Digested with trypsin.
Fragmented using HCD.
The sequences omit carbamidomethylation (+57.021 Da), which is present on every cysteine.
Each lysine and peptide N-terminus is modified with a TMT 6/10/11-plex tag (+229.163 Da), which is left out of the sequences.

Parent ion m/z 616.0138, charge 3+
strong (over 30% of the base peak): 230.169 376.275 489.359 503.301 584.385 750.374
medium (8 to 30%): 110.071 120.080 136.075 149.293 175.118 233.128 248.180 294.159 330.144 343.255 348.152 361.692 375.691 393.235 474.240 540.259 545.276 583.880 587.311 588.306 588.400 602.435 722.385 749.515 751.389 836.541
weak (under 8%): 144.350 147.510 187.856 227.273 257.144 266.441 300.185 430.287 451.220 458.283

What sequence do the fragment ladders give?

Precursor at m/z 616.0138 and 3+, hence neutral mass 1845.020 Da.

y ions: C-terminus first, starting mass water plus a proton (19.018):
y1 376.275: +357.257 = K(+229.16)
y2 489.359: +113.084 = L/I
y3 602.435: +113.076 = L/I
y4 749.515: +147.080 = F
y5 836.541: +87.026 = S
MH+ minus the last y ion: 1009.49 = an unread stretch

b ladder from the N-terminus, baseline proton = 1.007:
b1 393.235: +392.228 = Y with the terminal +229.16
b3 587.311: +194.076 = a gap (could be G + H, in either order)
b4 750.374: +163.063 = Y

b 750.374 plus y 836.541 differs from the neutral mass plus two protons by 260.12 = a gap (could be L/I + M(+15.99), or P + Y, in either order)

So far the sequence reads Y[194.076]Y[260.12]SFLLK, with masses in place of the unread parts. Each L may be isoleucine.

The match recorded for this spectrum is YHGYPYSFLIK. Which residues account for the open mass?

194.076 = HG (calculated 194.080)
260.12 = PY (calculated 260.116)
Its calculated mass is 1845.023 Da, and the precursor gives 1845.020.

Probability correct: 0.99
Identified fragments: y1 (376.275); whole tag (230.169); b4 (750.374); y2 (489.359); b3 (587.311); y3 (602.435); y4 (749.515); b4++ (375.691); a4 (722.385); Imm-Y (136.075); int(PYS-H2O) (330.144); Imm-H (110.071); y5 (836.541); b3++ (294.159); int(PYS) (348.152); Imm-F (120.080); b7-H2O++ (540.259); b1 (393.235)